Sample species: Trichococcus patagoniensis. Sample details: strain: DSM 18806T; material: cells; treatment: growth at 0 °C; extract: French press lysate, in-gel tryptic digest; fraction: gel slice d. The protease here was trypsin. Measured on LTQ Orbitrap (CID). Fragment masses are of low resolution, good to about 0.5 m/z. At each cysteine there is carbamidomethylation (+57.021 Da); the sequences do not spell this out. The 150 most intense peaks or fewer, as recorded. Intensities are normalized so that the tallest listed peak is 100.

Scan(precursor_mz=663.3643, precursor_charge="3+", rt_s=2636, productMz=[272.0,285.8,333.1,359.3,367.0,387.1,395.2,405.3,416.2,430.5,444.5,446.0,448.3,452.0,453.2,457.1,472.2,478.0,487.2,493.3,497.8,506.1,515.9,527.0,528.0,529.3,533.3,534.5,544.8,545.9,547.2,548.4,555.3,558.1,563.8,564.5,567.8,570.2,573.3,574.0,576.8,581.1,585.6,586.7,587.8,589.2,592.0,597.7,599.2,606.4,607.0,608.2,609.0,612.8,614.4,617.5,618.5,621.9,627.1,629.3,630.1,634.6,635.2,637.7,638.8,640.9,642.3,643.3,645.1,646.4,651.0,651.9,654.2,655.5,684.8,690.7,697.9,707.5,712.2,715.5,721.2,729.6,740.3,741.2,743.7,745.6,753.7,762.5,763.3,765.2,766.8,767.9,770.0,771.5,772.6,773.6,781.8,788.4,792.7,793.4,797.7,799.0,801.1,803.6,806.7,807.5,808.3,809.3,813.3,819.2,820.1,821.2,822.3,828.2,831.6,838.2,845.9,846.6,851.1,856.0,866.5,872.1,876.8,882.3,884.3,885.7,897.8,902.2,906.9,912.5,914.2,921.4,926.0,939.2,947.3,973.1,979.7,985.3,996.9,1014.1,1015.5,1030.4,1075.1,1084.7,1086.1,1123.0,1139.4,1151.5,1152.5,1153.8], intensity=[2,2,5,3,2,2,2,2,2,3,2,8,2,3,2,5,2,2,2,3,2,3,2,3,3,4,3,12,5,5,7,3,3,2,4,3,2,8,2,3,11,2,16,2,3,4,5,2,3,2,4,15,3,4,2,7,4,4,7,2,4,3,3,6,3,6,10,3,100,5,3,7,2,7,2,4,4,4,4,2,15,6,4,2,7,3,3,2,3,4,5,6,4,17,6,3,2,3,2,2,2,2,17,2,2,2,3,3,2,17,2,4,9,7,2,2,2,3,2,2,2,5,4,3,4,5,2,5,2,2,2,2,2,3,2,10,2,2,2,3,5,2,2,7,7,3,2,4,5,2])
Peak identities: 446.0 y4, 457.1 b5, 534.5 b11-H2O++ or y10-H2O++, 608.2 b12++, 642.3 y12-H2O++, 721.2 b14++, 771.5 b15++, 819.2 b16-H2O++, 973.1 y9
Match: AGTNLDDKSIAELLTLDAK
Conf.: 99%
Molecular formula: C85H146N22O32 | Error: +11.9 ppm | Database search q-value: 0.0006 | Precursor neutral mass: 1987.071 Da | Residues the ladder does not order: A1-L5, D6-I10, A11-E12, L16-K19